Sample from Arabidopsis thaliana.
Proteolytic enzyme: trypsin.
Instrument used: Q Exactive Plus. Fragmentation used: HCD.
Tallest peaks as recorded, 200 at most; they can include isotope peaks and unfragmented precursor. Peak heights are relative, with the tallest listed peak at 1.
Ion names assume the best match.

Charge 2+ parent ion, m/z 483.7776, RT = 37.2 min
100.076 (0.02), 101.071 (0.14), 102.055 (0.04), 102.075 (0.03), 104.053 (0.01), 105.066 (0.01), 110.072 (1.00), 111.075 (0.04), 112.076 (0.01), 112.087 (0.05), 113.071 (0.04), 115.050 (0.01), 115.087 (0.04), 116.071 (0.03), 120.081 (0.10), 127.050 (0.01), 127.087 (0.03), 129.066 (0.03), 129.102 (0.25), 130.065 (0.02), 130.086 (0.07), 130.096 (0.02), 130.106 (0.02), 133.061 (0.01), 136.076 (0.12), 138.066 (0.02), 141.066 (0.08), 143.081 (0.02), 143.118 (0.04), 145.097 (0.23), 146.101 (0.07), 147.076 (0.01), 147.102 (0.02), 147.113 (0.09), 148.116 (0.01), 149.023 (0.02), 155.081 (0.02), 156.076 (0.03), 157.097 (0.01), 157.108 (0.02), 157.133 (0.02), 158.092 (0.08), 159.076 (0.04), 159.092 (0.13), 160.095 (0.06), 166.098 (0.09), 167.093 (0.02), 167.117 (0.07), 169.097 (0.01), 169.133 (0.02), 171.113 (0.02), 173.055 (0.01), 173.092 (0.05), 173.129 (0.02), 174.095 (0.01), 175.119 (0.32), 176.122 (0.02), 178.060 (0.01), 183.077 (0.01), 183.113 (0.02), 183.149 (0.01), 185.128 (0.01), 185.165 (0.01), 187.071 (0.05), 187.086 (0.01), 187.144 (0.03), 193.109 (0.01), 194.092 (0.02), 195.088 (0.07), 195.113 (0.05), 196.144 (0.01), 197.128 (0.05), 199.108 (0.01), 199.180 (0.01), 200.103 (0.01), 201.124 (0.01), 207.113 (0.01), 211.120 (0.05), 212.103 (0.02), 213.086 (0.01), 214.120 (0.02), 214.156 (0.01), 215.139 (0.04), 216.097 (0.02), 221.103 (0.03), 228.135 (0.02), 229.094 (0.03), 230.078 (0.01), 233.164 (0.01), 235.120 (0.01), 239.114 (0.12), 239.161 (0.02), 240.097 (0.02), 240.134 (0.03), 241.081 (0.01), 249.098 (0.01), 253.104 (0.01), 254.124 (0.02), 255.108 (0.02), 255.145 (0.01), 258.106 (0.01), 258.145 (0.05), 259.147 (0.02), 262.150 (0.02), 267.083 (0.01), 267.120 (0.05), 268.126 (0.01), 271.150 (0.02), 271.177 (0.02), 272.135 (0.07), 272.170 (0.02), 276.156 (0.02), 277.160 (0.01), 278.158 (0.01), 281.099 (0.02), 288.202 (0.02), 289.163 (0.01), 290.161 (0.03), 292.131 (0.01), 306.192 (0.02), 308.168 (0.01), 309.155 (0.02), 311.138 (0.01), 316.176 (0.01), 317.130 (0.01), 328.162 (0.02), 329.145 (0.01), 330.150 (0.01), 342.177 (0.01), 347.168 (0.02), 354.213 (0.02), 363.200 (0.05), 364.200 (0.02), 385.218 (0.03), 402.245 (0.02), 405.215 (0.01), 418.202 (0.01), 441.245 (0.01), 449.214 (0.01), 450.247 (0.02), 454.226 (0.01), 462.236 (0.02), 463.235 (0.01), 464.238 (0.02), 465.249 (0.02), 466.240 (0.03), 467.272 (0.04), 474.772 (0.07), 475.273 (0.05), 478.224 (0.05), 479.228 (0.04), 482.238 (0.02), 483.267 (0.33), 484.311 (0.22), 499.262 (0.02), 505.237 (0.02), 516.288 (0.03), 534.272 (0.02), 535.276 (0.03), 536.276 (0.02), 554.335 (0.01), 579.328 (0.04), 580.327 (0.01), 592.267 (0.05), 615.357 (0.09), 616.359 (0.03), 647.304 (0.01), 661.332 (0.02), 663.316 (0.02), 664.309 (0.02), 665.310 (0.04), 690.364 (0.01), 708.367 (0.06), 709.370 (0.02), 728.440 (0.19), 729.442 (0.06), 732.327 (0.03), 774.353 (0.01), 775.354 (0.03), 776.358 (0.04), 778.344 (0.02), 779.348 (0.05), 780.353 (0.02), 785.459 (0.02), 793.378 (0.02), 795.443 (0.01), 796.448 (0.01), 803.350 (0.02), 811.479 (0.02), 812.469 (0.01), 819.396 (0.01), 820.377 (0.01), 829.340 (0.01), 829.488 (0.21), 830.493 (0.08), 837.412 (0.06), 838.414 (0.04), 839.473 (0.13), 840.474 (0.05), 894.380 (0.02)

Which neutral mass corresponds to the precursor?
Multiplying (m/z − 1.00728) by 2 gives a neutral mass of 965.541 Da.

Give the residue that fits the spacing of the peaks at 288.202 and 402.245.
The residue matching the gap of 114.043 is asparagine (N), residue mass 114.043.

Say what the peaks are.
110.07 (immonium H) | 111.08 (immonium H isotope) | 112.09 (immonium R-NH3) | 157.11 (y1-H2O+) | 158.09 (y1-NH3+) | 175.12 (y1+) | 176.12 (y1+ isotope) | 211.12 (a2+) | 221.10 (b2-H2O+) | 239.11 (b2+) | 271.18 (y2-NH3+) | 288.20 (y2+) | 328.16 (internal VNN) | 342.18 (internal NNL) | 385.22 (y3-NH3+) | 402.25 (y3+) | 441.25 (internal LVNN) | 474.77 (prec-H2O++) | 475.27 (prec-H2O++ isotope) | 499.26 (y4-NH3+) | 516.29 (y4+) | 615.36 (y5+) | 616.36 (y5+ isotope) | 728.44 (y6+) | 729.44 (y6+ isotope) | 811.48 (y7-H2O+) | 812.47 (y7-NH3+) | 829.49 (y7+) | 830.49 (y7+ isotope)

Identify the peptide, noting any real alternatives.
HTLVNNLR
Conf.: secure

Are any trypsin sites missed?
There are none.

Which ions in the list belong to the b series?
b2.